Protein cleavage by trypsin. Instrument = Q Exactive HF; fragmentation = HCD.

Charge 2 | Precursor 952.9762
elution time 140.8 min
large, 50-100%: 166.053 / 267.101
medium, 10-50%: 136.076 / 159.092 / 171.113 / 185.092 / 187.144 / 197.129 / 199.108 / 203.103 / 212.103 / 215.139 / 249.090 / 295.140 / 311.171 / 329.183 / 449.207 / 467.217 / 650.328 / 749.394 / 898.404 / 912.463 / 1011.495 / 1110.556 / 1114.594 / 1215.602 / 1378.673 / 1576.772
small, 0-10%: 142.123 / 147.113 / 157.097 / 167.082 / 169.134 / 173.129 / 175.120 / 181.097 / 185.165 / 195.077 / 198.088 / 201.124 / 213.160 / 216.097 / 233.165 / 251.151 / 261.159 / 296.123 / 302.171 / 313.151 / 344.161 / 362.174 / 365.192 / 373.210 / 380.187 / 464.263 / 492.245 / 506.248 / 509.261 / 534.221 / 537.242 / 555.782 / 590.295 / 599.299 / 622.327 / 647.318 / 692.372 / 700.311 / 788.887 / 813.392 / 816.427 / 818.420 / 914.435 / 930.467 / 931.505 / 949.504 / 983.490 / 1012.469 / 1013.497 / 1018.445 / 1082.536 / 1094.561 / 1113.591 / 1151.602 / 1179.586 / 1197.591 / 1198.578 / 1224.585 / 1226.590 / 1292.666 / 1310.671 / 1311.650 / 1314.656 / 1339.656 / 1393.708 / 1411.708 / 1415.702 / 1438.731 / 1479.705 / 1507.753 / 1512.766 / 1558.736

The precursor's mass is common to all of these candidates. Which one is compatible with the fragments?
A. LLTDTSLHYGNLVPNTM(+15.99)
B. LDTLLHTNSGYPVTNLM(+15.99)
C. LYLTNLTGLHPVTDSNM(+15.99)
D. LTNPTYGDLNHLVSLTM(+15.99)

Choice D (LTNPTYGDLNHLVSLTM(+15.99)). Counting the matched b and y ions gives 3 for A, 4 for B, 1 for C and 16 for D.

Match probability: 0.99
Annotation: 136.076 = imm. Y, 166.053 = y1, 171.113 = int. PT-CO, 173.129 = int. SL-CO, 181.097 = int. PT-H2O, 185.165 = int. LV-CO, 187.144 = a2, 197.129 = b2-H2O, 198.088 = int. TN-H2O, 199.108 = int. PT, 201.124 = int. SL, 203.103 = y2-CH4SO, 212.103 = int. NP, 213.160 = int. LV, 215.139 = b2, 216.097 = int. TN, 249.090 = y2-H2O, 251.151 = int. HL, 267.101 = y2, 295.140 = int. TNP-H2O, 302.171 = int. SLT, 311.171 = b3-H2O, 313.151 = int. TNP, 329.183 = b3, 362.174 = y3-H2O, 365.192 = int. LNH, 380.187 = y3, 449.207 = y4-H2O, 464.263 = int. NHLV, 467.217 = y4, 534.221 = int. PTYGD, 599.299 = y11-H2O++, 788.887 = y14++, 816.427 = y7, 912.463 = y8-H2O, 930.467 = y8, 1151.602 = y11-CH4SO, 1197.591 = y11-H2O, 1198.578 = y11-NH3, 1215.602 = y11, 1226.590 = b11, 1339.656 = b12, 1378.673 = y12, 1438.731 = b13, 1479.705 = y13, 1507.753 = b14-H2O, 1512.766 = y14-CH4SO, 1576.772 = y14